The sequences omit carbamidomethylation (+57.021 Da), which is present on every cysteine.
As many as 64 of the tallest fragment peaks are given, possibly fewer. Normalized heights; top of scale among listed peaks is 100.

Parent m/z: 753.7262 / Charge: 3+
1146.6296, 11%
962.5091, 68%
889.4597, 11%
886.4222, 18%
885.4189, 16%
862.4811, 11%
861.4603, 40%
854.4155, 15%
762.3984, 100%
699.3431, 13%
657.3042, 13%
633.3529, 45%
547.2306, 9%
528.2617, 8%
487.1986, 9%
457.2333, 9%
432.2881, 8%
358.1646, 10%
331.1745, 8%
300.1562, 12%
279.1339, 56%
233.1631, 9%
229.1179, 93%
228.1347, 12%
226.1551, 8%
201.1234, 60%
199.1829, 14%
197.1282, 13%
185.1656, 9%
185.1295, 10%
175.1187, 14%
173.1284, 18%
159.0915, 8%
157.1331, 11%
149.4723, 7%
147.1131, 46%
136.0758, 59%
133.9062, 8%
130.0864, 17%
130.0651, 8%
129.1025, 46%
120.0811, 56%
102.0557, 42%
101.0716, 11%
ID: VEVEELGEVEALTVESNTAIK
ID confidence: 99%
Mods: none
Formula: C97H163N23O38
Calculated mass: 2258.1529 Da
Share of listed intensity explained: 62%
Organism: Trypanosoma brucei
Peak assignments: 762.3984 [y(7)]; 229.1179 [b(2)]; 962.5091 [y(9)]; 201.1234 [a(2)]; 129.1025 [y(1)-H2O]; 147.1131 [y(1)]; 633.3529 [y(6)]; 102.0557 [Imm-E]; 861.4603 [y(8)]; 886.4222 [b(8) M+1]; 130.0864 [y(1)-NH3]; 885.4189 [b(8)]; 699.3431 [b(6)]; 300.1562 [internal ELG]; 157.1331 [internal AL-CO]; 1146.6296 [y(11)]; 185.1295 [internal AL]; 457.2333 [b(4)]; 432.2881 [y(4)]

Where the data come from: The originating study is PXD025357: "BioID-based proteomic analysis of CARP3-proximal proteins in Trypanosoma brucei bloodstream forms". Sample from Trypanosoma brucei. The sample: material: cells; time: bloodstream form. The protease here was trypsin. The data come from Q Exactive. Note that fragments of known charge are reported as if singly charged.